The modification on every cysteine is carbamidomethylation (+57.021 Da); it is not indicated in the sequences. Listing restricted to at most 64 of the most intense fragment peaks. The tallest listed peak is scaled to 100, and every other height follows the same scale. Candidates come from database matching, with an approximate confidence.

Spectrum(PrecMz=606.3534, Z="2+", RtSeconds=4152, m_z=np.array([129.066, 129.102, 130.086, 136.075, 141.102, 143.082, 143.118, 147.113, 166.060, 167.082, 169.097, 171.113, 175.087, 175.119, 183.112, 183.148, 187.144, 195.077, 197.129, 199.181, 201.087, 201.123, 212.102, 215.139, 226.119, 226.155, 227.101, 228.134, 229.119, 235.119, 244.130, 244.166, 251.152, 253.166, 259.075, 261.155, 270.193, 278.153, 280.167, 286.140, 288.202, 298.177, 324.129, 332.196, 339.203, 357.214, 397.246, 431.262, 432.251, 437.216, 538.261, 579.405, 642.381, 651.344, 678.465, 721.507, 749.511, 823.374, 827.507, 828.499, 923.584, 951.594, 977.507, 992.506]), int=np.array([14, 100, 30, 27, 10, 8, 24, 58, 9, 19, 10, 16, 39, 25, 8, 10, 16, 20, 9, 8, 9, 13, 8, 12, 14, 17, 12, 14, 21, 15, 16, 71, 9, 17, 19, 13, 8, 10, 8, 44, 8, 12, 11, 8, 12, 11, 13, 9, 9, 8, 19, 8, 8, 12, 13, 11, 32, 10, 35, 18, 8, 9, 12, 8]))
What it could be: {"IDGVPTVVVQGK": "very strong"}
Mods: none
Intensity explained: 33%
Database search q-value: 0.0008
Stretches of unproven order: I1-D2, P5-V8, Q10-G11
Peak annotations: {"129.102": "y1-18", "130.086": "y1-17", "147.113": "y1", "201.123": "a2", "229.119": "b2", "280.167": "VPT-18 internal", "286.140": "b3", "298.177": "VPT internal", "332.196": "y3", "357.214": "y7-17^2", "397.246": "VPTV internal", "431.262": "y4", "827.507": "y8"}

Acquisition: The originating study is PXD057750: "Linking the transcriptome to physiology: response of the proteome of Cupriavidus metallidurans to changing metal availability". The sample derives from Cupriavidus metallidurans CH34. Sample details: medium: Tris-buffered mineral salt medium with sodium gluconate. Peptides were produced with trypsin as the protease. These are HCD spectra acquired on Orbitrap Exploris 480.